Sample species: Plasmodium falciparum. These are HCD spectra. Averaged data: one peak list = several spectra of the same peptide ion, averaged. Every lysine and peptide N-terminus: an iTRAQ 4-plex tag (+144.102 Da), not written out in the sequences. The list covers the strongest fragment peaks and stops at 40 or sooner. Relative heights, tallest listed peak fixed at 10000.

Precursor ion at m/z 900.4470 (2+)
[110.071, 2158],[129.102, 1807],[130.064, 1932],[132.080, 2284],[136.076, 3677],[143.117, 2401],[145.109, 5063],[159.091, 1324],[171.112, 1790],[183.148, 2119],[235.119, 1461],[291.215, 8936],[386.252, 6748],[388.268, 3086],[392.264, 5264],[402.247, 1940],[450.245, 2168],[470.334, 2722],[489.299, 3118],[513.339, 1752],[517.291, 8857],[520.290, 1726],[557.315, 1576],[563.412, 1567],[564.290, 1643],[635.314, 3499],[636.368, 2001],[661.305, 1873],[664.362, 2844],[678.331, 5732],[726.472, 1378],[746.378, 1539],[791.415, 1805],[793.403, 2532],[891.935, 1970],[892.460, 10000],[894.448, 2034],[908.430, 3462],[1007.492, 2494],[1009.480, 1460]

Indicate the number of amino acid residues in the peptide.
Peptide length = 13 residues.

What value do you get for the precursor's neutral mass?
Result 1798.879 Da; calc: (m/z − 1.00728) × 2.

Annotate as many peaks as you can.
y3 +FQR (450.245); y4 +N (564.290); y5 +N (678.331); y6 +I (791.415); y7 +T (892.460); y8 +D (1007.492); b2 +LQ (386.252); b3 +M (517.291); b4 +F (664.362); b5 +E (793.403); b6 +D (908.430); b7 +T (1009.480); y5-NH3 (661.305); a3 (489.299); a4 (636.368); p-NH3++ (891.935); whole tag (145.109)

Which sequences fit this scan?
LQMFEDTINNFQR - 99%

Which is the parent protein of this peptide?
Uncharacterized protein PFC0810c (PFC0810c, O77374), residues 134 to 146.

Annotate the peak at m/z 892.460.
The ion at m/z 892.460 is y7, corresponding to the last 7 residues (TINNFQR), charge 1+.

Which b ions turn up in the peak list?
b2, b3, b4, b5, b6 and b7.